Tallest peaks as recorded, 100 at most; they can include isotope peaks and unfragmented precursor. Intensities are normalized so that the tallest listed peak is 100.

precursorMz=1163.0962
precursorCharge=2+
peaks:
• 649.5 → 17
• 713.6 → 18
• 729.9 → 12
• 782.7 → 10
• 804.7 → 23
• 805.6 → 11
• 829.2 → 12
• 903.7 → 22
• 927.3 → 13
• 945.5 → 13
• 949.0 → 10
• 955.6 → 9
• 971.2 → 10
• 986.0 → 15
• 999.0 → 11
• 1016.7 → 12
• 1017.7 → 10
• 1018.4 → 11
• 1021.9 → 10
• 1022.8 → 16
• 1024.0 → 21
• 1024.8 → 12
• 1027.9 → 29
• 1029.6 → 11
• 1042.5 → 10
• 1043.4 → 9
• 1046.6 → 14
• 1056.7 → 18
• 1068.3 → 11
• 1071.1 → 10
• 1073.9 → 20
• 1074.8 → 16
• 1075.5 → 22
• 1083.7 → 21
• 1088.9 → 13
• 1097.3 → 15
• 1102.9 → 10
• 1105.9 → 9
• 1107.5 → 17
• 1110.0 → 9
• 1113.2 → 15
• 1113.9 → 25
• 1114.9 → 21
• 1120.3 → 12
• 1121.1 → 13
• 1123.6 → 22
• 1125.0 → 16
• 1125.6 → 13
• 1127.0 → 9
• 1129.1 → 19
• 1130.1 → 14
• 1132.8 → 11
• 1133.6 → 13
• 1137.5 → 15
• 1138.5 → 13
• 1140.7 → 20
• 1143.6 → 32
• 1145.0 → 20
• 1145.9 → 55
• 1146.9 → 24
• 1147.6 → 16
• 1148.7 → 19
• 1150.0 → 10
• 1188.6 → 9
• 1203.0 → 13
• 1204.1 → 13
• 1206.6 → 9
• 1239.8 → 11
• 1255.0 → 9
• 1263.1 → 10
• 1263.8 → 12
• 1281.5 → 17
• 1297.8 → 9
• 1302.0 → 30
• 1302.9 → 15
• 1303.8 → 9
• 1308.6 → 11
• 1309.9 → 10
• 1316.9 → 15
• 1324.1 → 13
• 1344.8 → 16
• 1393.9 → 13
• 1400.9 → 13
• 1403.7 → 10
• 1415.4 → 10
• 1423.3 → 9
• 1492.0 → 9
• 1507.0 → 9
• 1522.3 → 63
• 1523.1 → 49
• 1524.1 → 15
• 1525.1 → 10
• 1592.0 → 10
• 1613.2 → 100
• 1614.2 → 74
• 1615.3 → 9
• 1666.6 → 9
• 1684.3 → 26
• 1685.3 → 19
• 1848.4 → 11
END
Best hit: M(ox)FLAYAPTIVEGLVNGDETIR (good)
Modifications: oxidation on M1
Theoretical neutral mass: 2324.1722 Da
Precursor mass error: +2.4 ppm
Backbone bonds with an ion: 8 of 20
Precursor neutral mass: 2324.178 Da
Order not fixed by the main ion series: M1-Y5, P7-I9, N15-R21
Peak annotations:
* 713.6 = b6
* 782.7 = a7
* 804.7 = y7
* 805.6 = y7+i
* 903.7 = y8
* 1016.7 = y9
* 1024.8 = b9
* 1073.9 = y10
* 1074.8 = y10+i
* 1105.9 = b10-H2O
* 1203.0 = y11
* 1302.0 = y12
* 1302.9 = y12+i
* 1309.9 = b12
* 1522.3 = b14
* 1523.1 = b14+i
* 1613.2 = y15
* 1614.2 = y15+i
* 1684.3 = y16
* 1685.3 = y16+i

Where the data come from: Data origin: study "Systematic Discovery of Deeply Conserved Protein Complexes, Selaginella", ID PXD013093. The biological source of the sample is Selaginella moellendorffii. The protein sample was treated with trypsin for digestion. Instrument: Orbitrap Fusion Lumos. Low-resolution MS/MS; allow 0.5 m/z on fragment masses.